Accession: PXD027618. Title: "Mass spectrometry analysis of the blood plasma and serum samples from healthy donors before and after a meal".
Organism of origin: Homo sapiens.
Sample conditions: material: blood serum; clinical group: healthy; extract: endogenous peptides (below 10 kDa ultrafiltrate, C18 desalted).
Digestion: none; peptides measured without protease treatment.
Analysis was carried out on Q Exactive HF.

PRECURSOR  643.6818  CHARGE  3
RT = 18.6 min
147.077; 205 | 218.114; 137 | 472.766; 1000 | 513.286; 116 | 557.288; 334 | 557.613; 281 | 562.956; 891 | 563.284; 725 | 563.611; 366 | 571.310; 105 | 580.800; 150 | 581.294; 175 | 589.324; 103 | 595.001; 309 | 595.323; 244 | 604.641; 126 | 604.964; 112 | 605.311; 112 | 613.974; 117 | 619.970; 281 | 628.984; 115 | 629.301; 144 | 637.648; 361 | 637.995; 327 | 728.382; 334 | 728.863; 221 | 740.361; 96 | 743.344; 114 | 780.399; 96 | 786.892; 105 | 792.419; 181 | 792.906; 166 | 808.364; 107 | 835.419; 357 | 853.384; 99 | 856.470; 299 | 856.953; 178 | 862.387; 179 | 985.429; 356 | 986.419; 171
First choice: ATVRDAVVGRPSMDKKAQ
Match probability: 90%
Could also be: none found
Formula: C80H141N27O26S
Monoisotopic mass: 1928.0262 Da
Mass error: -1.4 ppm
Explained intensity: 13%
Organism: Homo sapiens
Order taken from the database: A1-M13
Peak annotations:
147.077: y1
218.114: y2
589.324: y5
728.382: b14++
792.419: b15++
856.470: b16++